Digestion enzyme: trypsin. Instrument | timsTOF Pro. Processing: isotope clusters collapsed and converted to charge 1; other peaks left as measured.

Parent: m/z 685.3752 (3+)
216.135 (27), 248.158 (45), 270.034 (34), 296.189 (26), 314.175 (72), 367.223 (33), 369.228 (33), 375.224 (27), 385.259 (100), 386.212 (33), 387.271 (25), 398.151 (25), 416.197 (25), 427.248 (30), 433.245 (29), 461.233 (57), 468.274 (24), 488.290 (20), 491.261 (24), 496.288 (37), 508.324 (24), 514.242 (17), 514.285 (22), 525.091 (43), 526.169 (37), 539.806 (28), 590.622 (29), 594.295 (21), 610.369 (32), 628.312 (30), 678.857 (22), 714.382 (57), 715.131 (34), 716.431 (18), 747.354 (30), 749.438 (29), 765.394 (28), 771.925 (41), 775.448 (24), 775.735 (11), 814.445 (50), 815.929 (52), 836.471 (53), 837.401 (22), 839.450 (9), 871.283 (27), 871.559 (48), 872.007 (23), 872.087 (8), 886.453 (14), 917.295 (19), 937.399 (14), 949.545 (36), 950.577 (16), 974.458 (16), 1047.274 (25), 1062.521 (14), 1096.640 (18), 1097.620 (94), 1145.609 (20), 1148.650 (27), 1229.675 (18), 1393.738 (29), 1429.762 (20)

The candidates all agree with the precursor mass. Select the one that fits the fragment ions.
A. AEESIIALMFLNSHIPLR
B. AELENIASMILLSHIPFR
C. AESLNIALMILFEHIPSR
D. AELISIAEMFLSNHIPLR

Pick D, AELISIAEMFLSNHIPLR. Matched fragment ions of the b and y series: 4 for A, 2 for B, 0 for C and 12 for D.

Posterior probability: 99%
Ion assignments:
ion	m/z
y3 +PLR	385.259
y6 +NHI	749.438
y6++	375.224
y7 +S	836.471
y8 +L	949.545
y9 +F	1096.640
y11++ +EM	678.857
y12++ +A	714.382
y14++ +SI	814.445
b3 +AEL	314.175
b4 +I	427.248
b5 +S	514.285
y9-H2O++	539.806